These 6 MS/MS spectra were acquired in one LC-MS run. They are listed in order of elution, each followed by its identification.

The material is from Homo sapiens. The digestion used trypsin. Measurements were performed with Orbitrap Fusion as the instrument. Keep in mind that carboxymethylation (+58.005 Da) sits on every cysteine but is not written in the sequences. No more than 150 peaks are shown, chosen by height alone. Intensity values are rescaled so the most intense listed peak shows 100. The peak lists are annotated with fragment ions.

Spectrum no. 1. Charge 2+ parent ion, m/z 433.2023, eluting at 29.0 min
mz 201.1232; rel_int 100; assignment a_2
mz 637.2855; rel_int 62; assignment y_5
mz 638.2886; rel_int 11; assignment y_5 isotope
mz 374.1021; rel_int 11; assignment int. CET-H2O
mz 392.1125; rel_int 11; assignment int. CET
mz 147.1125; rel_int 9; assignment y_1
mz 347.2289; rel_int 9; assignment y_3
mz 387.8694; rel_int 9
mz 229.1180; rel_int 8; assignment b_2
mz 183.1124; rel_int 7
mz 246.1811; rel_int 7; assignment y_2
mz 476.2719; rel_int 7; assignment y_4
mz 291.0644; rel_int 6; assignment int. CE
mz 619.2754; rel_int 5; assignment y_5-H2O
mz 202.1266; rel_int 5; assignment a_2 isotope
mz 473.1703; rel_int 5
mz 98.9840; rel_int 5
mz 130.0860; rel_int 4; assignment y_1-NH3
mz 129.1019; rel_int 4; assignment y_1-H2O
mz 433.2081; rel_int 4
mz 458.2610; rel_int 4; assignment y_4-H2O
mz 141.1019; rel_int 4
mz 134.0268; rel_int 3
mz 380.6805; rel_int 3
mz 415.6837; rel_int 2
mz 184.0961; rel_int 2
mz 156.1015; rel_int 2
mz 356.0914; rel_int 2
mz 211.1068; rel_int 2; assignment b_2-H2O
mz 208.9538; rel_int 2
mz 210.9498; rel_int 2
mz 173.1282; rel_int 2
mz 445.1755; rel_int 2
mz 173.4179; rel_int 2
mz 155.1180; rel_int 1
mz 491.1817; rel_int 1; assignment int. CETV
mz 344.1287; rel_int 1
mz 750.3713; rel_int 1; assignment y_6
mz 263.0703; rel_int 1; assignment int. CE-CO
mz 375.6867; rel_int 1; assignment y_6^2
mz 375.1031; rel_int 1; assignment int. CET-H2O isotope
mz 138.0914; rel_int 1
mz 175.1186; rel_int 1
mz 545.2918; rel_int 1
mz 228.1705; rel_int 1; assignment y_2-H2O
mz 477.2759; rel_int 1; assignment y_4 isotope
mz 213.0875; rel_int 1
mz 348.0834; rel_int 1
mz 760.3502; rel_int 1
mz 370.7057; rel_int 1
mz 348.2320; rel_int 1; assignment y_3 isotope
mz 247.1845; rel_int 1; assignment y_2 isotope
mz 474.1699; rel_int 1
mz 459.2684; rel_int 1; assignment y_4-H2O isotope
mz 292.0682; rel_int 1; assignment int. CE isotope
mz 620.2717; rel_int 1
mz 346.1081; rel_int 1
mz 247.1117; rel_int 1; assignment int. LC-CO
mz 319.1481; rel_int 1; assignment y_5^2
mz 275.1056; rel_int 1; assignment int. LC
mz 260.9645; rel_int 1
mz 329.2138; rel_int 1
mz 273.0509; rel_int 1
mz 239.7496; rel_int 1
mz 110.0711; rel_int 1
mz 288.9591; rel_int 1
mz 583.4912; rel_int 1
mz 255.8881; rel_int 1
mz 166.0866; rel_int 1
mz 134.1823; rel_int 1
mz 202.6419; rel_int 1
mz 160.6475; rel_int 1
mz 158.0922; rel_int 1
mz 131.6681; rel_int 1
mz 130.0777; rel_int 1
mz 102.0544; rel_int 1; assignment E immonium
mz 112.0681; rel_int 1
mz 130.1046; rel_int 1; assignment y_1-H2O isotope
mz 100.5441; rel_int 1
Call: DLCETVK
Assignment confidence: firm, 99%

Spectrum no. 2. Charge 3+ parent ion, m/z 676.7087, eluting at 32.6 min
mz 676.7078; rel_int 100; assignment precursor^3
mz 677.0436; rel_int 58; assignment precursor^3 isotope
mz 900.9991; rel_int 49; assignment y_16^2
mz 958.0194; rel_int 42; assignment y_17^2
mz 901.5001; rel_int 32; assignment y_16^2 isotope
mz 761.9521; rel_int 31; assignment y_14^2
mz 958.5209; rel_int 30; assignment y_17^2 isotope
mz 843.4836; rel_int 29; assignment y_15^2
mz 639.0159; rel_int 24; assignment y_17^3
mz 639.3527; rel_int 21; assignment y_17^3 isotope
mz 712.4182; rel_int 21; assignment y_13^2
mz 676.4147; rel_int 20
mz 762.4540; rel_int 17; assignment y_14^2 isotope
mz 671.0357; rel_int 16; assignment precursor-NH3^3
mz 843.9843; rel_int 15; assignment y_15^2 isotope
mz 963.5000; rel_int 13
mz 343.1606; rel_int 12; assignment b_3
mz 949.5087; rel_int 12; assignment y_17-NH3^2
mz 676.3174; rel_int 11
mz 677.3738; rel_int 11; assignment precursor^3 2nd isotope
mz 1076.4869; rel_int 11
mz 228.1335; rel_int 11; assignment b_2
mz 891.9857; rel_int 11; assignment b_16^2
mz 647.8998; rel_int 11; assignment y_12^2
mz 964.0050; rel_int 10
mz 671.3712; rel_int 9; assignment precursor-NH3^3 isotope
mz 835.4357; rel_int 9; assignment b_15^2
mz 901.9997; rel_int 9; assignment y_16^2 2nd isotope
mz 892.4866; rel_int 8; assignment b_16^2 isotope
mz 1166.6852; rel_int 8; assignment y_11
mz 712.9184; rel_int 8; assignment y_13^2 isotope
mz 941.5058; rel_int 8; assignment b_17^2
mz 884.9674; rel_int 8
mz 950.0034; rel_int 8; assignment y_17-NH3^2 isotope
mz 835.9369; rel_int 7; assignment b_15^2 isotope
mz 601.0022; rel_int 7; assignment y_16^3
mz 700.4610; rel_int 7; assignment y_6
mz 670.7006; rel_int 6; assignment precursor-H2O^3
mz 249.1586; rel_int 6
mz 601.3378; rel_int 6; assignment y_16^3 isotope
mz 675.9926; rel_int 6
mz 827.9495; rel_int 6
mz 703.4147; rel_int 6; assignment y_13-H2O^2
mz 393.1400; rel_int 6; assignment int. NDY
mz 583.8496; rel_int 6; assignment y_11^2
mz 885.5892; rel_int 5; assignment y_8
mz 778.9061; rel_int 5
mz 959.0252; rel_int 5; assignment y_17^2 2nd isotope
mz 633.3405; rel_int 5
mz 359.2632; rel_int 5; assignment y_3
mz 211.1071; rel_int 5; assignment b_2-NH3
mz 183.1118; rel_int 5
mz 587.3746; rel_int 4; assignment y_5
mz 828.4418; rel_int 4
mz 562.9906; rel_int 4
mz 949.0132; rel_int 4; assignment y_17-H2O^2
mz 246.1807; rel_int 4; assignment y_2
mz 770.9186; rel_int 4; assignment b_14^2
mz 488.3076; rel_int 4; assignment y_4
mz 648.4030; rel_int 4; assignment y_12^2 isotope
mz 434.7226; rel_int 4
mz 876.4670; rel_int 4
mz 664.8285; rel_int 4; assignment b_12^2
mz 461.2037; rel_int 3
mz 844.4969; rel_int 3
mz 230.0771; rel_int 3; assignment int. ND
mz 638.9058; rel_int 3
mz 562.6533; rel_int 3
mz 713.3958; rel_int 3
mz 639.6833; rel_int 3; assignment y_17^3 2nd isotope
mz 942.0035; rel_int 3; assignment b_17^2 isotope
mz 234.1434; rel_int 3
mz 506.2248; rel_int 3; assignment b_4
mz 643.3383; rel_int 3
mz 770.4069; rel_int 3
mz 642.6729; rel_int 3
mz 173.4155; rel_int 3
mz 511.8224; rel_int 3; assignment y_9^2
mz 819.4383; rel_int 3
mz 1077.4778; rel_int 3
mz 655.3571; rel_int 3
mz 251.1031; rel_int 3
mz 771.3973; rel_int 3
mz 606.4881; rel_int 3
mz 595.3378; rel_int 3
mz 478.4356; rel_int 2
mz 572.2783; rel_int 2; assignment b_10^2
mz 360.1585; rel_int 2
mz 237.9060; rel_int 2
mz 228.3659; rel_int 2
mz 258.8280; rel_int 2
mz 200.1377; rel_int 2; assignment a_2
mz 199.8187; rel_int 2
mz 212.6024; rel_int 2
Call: INDYVEKGSHGKIVELVK
Assignment confidence: firm, 99%

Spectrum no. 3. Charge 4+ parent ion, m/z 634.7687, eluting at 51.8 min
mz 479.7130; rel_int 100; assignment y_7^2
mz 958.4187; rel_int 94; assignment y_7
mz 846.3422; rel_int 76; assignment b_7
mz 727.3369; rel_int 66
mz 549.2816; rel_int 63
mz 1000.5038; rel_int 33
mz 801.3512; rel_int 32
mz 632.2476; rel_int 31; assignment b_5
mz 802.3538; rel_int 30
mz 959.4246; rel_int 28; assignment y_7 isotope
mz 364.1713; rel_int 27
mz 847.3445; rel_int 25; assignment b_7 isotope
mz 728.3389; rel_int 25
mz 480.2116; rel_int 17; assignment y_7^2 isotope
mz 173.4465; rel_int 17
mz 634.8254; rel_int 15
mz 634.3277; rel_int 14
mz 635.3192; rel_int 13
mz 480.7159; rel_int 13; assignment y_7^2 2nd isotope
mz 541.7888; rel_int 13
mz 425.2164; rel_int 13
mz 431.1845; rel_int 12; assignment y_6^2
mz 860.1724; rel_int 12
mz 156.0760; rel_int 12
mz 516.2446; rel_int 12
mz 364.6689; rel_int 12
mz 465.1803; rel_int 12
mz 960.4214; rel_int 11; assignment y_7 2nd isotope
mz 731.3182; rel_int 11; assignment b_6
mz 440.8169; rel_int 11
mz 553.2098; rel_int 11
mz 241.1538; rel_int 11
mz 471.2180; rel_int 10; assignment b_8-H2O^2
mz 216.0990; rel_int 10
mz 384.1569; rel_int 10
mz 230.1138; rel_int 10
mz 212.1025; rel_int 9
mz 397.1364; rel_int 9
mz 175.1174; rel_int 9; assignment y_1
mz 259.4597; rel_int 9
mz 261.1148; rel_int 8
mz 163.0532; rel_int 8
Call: RGEQCVDIDECTIPPYCHQR
Assignment confidence: good, 90%

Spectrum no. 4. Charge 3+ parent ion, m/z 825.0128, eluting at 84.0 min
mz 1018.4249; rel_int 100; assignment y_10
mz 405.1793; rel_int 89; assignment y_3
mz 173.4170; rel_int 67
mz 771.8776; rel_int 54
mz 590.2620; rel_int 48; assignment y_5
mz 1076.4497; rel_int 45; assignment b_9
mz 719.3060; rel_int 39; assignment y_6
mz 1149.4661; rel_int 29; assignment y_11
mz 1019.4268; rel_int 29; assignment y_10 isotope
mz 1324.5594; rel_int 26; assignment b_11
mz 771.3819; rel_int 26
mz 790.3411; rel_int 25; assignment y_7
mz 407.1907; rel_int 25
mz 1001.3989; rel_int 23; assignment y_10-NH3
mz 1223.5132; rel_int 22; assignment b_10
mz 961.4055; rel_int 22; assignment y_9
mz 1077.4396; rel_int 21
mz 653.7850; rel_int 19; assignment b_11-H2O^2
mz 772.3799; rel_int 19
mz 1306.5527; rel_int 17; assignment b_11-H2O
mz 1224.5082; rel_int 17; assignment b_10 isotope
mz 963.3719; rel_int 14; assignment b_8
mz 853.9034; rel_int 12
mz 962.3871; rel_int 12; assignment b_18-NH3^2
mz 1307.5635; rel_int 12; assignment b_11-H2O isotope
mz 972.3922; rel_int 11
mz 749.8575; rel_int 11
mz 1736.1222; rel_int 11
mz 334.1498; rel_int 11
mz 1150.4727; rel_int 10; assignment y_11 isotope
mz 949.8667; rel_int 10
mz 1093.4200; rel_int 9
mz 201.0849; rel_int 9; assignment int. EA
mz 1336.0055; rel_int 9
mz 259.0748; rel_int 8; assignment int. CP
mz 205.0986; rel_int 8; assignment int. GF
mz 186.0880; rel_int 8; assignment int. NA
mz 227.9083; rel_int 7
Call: YGFCPHEALFTMGGNAEGQPCK
Assignment confidence: good, 90%

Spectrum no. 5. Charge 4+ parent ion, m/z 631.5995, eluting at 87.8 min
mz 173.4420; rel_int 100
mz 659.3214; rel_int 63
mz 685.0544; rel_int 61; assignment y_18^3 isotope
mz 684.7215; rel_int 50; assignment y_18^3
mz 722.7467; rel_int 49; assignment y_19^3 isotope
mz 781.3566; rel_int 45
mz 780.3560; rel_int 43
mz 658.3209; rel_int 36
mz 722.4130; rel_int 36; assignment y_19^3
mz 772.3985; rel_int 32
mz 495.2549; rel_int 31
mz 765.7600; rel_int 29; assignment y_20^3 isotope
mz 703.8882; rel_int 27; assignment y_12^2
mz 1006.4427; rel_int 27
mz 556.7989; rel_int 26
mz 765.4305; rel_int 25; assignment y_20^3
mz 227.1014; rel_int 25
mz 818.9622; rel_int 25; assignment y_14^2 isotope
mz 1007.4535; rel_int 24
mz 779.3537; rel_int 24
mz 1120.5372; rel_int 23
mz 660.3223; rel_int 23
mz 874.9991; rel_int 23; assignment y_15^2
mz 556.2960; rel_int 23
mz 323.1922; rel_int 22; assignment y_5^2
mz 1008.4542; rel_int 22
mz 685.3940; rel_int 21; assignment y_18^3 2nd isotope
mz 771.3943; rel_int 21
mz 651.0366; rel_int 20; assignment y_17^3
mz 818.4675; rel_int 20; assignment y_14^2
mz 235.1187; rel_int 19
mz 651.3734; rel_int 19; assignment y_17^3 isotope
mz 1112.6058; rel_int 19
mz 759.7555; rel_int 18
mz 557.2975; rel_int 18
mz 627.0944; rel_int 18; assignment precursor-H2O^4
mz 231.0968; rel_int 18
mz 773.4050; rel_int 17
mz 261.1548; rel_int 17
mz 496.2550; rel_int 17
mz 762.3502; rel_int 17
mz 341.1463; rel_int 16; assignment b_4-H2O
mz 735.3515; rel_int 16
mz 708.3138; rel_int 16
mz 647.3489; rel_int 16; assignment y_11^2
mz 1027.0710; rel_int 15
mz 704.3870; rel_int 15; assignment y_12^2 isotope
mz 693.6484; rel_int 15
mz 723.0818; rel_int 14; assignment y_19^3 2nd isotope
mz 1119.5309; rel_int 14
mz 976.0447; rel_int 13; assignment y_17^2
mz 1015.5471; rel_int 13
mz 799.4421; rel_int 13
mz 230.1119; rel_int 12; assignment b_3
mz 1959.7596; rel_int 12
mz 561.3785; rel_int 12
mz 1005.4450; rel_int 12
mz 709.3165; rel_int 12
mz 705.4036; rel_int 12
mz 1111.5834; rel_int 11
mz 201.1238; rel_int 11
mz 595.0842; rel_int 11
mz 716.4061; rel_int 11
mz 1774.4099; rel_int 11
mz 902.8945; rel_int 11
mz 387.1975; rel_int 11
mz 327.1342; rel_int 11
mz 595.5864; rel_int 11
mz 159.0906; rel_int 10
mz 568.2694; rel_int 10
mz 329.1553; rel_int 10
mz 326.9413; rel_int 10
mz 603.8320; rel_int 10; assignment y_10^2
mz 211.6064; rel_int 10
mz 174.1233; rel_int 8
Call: GATEITTTITKLSFVTVDSNLRR
Assignment confidence: good, 90%
Another precursor seems to contribute: HPYFYAPELLYYANK (3+), giving b_2 235.1187, y_2 261.1548, y_4 495.2549, y_5 658.3209, b_5 708.3138, b_6 779.3537, b_8 1005.4450

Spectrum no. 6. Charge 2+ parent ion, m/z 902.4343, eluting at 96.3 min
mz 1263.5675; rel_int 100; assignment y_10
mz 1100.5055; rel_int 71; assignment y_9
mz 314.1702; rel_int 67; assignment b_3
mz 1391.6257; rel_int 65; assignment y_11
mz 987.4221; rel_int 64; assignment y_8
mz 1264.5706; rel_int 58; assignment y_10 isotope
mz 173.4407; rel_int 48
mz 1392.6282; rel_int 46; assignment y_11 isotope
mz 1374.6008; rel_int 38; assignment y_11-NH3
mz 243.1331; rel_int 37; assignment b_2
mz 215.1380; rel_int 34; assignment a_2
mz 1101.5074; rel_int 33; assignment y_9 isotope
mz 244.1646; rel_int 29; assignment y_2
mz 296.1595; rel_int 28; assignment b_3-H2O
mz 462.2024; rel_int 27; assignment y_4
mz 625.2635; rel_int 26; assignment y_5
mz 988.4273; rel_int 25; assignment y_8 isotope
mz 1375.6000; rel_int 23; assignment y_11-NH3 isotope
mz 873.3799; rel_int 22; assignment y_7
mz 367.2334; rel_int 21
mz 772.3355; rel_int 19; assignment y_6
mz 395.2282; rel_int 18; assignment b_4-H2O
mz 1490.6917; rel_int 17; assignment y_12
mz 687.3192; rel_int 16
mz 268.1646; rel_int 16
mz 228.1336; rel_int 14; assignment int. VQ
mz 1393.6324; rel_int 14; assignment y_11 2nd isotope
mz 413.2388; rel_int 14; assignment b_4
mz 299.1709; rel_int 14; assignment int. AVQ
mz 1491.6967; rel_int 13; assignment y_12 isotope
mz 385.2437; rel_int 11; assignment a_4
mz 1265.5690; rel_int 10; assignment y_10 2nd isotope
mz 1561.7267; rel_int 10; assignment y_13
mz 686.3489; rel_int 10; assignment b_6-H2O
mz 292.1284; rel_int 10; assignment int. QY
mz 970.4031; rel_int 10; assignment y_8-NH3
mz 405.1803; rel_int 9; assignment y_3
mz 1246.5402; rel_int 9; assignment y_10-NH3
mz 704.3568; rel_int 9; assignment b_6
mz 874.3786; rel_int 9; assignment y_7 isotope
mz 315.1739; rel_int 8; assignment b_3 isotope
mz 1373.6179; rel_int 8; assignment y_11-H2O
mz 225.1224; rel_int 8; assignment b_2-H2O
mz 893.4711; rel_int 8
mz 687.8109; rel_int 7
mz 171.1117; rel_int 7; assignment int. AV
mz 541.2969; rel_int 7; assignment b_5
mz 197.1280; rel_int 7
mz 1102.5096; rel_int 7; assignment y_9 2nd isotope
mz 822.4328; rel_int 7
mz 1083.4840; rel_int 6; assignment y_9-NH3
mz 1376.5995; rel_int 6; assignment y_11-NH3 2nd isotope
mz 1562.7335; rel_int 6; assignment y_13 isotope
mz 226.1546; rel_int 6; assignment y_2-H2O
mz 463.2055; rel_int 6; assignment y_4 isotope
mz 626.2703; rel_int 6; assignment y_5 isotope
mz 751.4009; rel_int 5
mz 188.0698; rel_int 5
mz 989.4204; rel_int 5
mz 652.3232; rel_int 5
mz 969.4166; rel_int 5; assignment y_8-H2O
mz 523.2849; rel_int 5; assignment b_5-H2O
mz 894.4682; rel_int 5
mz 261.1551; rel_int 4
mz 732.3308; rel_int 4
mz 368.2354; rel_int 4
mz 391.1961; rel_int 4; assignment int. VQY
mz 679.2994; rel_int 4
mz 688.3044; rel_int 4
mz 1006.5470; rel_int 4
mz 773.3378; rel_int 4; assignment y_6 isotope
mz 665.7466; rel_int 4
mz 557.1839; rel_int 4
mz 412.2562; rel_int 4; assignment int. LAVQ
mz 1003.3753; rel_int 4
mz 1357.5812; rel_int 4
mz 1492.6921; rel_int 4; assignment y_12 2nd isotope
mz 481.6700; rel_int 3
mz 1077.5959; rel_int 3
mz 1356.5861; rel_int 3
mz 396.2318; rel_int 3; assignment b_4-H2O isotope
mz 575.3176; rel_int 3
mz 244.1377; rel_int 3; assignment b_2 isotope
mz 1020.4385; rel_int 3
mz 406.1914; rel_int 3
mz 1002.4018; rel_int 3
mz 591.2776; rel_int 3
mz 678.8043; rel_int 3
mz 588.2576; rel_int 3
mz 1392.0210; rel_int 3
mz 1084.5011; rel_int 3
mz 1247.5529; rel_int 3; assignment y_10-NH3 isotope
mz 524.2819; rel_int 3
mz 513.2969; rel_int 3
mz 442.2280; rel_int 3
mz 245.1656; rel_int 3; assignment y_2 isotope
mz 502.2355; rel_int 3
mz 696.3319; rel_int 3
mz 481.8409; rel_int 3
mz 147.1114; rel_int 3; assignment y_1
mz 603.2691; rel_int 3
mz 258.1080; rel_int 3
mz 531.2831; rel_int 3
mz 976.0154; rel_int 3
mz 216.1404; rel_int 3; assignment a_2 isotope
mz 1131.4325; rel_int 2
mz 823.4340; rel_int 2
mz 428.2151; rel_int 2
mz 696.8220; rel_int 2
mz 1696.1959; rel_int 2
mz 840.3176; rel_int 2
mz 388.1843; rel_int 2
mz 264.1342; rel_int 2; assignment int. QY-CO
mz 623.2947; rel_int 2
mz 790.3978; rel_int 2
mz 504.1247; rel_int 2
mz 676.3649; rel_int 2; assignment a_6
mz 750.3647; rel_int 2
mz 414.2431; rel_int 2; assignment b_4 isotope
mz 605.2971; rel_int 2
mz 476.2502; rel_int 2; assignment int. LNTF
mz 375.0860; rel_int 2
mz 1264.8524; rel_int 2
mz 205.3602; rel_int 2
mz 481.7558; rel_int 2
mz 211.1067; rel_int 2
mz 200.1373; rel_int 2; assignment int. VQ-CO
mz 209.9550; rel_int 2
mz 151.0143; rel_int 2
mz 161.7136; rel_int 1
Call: ELAVQYLNTFYGCPK
Assignment confidence: firm, 99%